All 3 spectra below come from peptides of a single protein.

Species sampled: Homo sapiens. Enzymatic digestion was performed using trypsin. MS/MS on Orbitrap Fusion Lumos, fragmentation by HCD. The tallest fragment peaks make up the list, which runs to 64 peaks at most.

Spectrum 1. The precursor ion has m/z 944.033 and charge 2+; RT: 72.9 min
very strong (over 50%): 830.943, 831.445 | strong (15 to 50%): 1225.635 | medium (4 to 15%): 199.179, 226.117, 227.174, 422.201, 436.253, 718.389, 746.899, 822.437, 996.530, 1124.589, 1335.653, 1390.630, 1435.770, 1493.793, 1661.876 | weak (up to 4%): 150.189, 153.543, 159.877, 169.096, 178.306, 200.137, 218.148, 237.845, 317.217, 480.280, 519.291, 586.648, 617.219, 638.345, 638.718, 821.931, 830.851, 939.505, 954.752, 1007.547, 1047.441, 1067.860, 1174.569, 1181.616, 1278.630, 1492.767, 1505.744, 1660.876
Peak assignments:
y2 +AK: 218.148
y3 +V: 317.217
y4 +Y: 480.280
y6 +SA: 638.345
y9 +TTV: 939.505
y10 +G: 996.530
y11 +Q: 1124.589
y12 +T: 1225.635
y14 +PI: 1435.770
y14^2: 718.389
y15^2 +G: 746.899
y17 +PA: 1660.876
y17^2: 830.943
b2 +LI: 227.174
y2-H2O: 200.137
y17-H2O^2: 821.931
y17-NH3^2: 822.437
a2: 199.179
PA internal: 169.096
PAG internal: 226.117
PAGPI internal: 436.253
y17^2 13C: 831.445
Best match: LIPAGPITQGTTVSAYVAK
ID confidence: confident, 99%

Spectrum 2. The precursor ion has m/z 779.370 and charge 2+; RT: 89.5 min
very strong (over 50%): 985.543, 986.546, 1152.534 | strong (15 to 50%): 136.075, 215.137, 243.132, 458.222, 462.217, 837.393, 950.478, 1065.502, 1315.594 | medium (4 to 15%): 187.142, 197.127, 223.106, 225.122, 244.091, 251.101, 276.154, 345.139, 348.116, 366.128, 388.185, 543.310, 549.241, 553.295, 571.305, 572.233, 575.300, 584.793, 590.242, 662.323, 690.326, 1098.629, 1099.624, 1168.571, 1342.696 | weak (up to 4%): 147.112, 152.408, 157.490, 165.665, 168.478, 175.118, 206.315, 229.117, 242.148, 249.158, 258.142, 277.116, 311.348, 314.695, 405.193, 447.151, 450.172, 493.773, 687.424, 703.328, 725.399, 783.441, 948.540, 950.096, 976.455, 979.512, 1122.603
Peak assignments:
y1 +K: 147.112
y2 +E: 276.154
y3 +E: 405.193
y4 +G: 462.217
y5 +I: 575.300
y6 +D: 690.326
y7 +F: 837.393
y8 +L: 950.478
y9 +D: 1065.502
y10 +S: 1152.534
y11 +Y: 1315.594
b2 +EL: 243.132
y2-H2O: 258.142
b2-H2O: 225.122
b3-H2O: 388.185
b5-H2O: 590.242
b6-H2O: 703.328
a2: 215.137
YS-CO internal: 223.106
DL internal: 229.117
YS internal: 251.101
YSD-H2O internal: 348.116
YSD internal: 366.128
immonium Y: 136.075
Best match: ELYSDLFDIGEEK
ID confidence: confident, 99%
Looks chimeric with: LTDQLPLIIVC[+57.0215]DR (2+, m/z 778.43): y1 175.118, y3 450.172, b4 458.222, y4 549.241, b5 571.305, y5 662.323, y8 985.543, y9 1098.629

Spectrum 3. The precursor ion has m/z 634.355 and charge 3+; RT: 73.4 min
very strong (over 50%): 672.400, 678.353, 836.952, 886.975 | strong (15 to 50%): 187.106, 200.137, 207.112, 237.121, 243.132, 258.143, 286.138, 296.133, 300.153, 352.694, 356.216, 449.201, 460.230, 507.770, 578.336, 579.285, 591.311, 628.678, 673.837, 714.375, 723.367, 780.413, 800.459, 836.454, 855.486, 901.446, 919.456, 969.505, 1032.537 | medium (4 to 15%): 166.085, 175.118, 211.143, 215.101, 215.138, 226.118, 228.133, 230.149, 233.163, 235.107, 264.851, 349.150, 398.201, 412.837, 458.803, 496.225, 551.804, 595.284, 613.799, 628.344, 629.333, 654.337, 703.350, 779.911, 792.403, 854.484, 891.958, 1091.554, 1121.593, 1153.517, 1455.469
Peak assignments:
y1 +R: 175.118
y5^2: 352.694
y9^2: 551.804
y11^2 +ED: 673.837
y12^2 +V: 723.367
y13^2 +L: 779.911
y14^2 +L: 836.454
y15^2 +T: 886.975
b2 +KT: 230.149
precursor-H2O^3: 628.344
precursor-NH3^3: 628.678
LGD internal: 286.138
Best match: KTLLVEDILGDERFPR
ID confidence: confident, 99%

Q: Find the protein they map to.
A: cAMP and cAMP-inhibited cGMP 3',5'-cyclic phosphodiesterase 10A (PDE10A, Q9Y233).

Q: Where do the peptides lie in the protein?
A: LIPAGPITQGTTVSAYVAK (415-433), KTLLVEDILGDERFPR (436-451), ELYSDLFDIGEEK (574-586).

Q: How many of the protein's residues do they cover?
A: Residue count: 48 covered of 1055 total (5%).